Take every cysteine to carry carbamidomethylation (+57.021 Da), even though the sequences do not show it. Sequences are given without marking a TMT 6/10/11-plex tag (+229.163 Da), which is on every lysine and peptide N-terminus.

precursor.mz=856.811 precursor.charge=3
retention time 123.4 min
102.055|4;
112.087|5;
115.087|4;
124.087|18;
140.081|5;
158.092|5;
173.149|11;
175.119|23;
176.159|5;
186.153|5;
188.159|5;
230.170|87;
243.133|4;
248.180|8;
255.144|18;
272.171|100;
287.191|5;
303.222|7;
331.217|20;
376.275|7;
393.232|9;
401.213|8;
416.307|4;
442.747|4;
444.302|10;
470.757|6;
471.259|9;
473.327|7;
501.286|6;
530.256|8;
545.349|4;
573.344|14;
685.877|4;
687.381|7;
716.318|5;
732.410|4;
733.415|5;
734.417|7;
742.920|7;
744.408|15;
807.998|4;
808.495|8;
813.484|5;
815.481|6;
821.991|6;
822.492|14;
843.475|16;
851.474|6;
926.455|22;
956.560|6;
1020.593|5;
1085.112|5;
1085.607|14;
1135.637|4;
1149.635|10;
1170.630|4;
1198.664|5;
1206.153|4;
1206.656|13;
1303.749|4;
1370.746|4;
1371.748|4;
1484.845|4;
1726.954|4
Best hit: TLENGVLELSKPLGEEEPR
Probability: 0.99
PTMs: only the fixed ones
Backbone bonds with an ion: 15 of 18
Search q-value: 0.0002
From protein: Nestin (Nes, Q6P5H2)
Order not shown by the fragments: S10-K11, P12-L13, G14-E15
Fragment annotation:
175.119: y1
272.171: y2
401.213: y3
530.256: y4
716.318: y6
926.455: y8
1370.746: y10
685.877: y10²⁺
331.217: b1
444.302: b2
573.344: b3
687.381: b4
744.408: b5
843.475: b6
956.560: b7
1085.607: b8
821.991: b11²⁺
158.092: y1-NH3
255.144: y2-NH3
733.415: y11-H2O²⁺
813.484: b11-NH3²⁺
303.222: a1
416.307: a2
545.349: a3
815.481: a6
243.133: int. LE
102.055: immonium E
112.087: immonium R-NH3
230.170: tag ion
1371.748: y10 iso1

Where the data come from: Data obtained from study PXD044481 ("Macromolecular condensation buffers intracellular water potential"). The sample comes from Mus musculus. Experimental condition: material: primary lung fibroblasts; tmt channels: control, hypoosmotic, hyperosmotic, low temperature, high temperature (duplicates) mixed in one run. The digest was prepared with trypsin. Measured on Q Exactive (HCD).